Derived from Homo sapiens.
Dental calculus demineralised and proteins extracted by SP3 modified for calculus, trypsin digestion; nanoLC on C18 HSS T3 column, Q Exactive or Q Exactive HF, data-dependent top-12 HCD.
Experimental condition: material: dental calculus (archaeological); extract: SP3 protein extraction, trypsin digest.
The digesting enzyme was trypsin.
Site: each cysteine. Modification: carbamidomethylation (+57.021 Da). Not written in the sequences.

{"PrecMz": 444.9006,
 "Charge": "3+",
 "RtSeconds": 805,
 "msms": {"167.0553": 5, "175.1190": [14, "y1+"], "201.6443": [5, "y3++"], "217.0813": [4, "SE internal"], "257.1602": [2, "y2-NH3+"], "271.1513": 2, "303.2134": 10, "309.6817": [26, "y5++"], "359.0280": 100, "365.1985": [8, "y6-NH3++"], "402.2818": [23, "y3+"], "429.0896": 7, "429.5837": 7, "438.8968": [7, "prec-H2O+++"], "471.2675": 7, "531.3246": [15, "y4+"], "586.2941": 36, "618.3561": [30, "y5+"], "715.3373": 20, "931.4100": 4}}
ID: IEEQSQSEKVR, 90%
Molecular formula: C54H93N17O22; Explained intensity: 40%; Bonds covered: 4 of 10; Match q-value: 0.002; From protein: Ceramide transfer protein (CERT1, Q9Y5P4); Precursor neutral mass: 1331.680 Da